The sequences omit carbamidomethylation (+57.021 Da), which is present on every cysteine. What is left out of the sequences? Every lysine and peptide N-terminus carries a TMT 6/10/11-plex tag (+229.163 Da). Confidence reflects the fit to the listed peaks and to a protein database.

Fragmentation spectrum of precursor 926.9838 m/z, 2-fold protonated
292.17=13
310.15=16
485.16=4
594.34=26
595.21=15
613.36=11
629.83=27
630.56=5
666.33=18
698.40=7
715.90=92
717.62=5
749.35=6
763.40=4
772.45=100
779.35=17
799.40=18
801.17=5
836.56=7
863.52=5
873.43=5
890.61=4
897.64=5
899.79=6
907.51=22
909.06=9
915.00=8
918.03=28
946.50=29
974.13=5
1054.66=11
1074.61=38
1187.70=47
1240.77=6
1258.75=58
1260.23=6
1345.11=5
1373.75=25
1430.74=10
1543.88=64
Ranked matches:
* LGNVDAFQLADGLQY | 0.99
Molecular formula: C81[13C]4H130N19[15N]O26; Precursor error: -2.1 ppm; Share of listed intensity explained: 55%; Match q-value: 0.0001; From protein: Pre-mRNA-processing-splicing factor 8 (Prpf8, G3V6H2); Residues: 566-580; Organism: Rattus norvegicus; Cleavage: one end was not made by the enzyme; Order taken from the database: L1-V4, D5-A6, Q14-Y15
Ions assigned: y2 +QY (310.15); y6 (666.33); y7 +L (779.35); y8 +Q (907.51); y9 +F (1054.66); b4 (613.36); b6 +DA (799.40); b7 +F (946.50); b8 +Q (1074.61); b9 +L (1187.70); b10 +A (1258.75); b11 +D (1373.75); b12 +G (1430.74); b13 +L (1543.88); y2-H2O (292.17); b10-H2O (1240.77); precursor-H2O++ (918.03)

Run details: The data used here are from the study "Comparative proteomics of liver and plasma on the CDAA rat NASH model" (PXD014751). Taxon: Rattus norvegicus. Sample conditions: strain: Han Wistar (RjHan:WI); time: 12 weeks on diet; diet: CDAA and CSAA animals mixed in one TMT plex. Enzyme used for proteolysis: trypsin. Mass spectrometer Orbitrap Fusion Lumos, fragmentation CID. The fragment scans are low resolution (about ±0.5 m/z).